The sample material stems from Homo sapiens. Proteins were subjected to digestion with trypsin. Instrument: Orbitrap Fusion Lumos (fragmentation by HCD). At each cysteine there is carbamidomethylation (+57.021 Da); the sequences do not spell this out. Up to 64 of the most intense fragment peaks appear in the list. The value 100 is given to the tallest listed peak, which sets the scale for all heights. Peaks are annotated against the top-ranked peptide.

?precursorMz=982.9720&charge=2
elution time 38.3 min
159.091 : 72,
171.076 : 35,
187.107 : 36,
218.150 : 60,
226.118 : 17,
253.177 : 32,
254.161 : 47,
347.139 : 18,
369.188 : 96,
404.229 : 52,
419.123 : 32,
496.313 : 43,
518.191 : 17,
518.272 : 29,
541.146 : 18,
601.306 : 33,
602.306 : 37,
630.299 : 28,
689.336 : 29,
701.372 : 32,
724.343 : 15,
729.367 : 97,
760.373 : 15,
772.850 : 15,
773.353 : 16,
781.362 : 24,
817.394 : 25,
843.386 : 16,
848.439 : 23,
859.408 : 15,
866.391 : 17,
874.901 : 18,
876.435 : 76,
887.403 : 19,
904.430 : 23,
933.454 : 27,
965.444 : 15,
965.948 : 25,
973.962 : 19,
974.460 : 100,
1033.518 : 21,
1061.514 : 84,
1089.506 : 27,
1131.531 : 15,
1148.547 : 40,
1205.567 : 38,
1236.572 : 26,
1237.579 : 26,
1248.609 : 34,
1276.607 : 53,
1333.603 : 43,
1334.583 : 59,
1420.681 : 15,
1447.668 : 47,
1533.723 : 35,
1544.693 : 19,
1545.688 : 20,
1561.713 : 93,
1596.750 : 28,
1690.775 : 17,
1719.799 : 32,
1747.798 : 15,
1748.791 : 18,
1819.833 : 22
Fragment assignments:
| m/z | ion |
|---|---|
| 218.150 | y2 |
| 404.229 | y3 |
| 518.272 | y4 |
| 689.336 | y6 |
| 760.373 | y7 |
| 817.394 | y8 |
| 904.430 | y9 |
| 1089.506 | y11 |
| 1236.572 | y12 |
| 1596.750 | y15 |
| 254.161 | b2 |
| 369.188 | b3 |
| 630.299 | b5 |
| 729.367 | b6 |
| 876.435 | b7 |
| 933.454 | b8 |
| 1061.514 | b9 |
| 1148.547 | b10 |
| 1205.567 | b11 |
| 1276.607 | b12 |
| 1447.668 | b14 |
| 724.343 | b14^2+ |
| 1561.713 | b15 |
| 781.362 | b15^2+ |
| 1747.798 | b16 |
| 887.403 | y9-17 |
| 859.408 | b7-17 |
| 1544.693 | b15-17 |
| 772.850 | b15-17^2+ |
| 602.306 | a5 |
| 701.372 | a6 |
| 848.439 | a7 |
| 1033.518 | a9 |
| 1248.609 | a12 |
| 1533.723 | a15 |
| 1719.799 | a16 |
| 973.962 | precursor-18^2+ |
| 974.460 | precursor-17^2+ |
| 159.091 | imm W |
| 773.353 | b15-17^2+ 13C |
| 1237.579 | y12 13C |
| 1545.688 | b15-17 13C |
| 1748.791 | b16 13C |
Putative peptide: RPDNFVFGQSGAGNNWAK [0.99]
Share of listed intensity explained: 75%; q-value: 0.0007; Residues whose order the peaks leave open: R1-P2, N4-F5, G13-N14, A17-K18